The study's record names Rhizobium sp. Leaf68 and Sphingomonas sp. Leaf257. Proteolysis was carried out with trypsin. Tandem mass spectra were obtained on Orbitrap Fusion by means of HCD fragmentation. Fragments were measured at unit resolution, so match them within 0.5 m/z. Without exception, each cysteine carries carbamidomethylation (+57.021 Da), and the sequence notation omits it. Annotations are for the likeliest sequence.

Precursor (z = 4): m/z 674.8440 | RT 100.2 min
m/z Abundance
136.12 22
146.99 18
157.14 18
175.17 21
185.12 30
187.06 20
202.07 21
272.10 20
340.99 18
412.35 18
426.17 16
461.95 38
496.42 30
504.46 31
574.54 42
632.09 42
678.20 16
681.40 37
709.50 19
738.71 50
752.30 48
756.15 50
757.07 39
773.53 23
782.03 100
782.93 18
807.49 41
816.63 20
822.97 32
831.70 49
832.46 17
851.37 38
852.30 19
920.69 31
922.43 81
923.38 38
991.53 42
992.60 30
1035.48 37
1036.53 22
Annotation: 175.17 y1, 807.49 y6, 920.69 y7, 991.53 y8, 496.42 y8²⁺, 574.54 y10²⁺, 632.09 y11²⁺, 681.40 y12²⁺, 738.71 y13²⁺, 782.03 y14²⁺, 831.70 y15²⁺, 752.30 b6, 851.37 b7, 426.17 b7²⁺, 922.43 b8, 461.95 b8²⁺, 1035.48 b9, 157.14 y1-H2O, 185.12 b2-H2O, 136.12 imm Y, 852.30 b7 isotope, 923.38 b8 isotope, 992.60 y8 isotope, 1036.53 b9 isotope
Plausible peptides:
1. DSDRYDVAIVSNVDGVALEEVFKR [0.99]
Mods: none; Monoisotopic mass: 2695.3453 Da; Share of listed intensity explained: 71%; Source protein: Glucose-6-phosphate isomerase (pgi, A0ABU5LUE8); Position in protein: 148-171; Order not fixed by the main ion series: D1-D6, G15-V16, E19-K23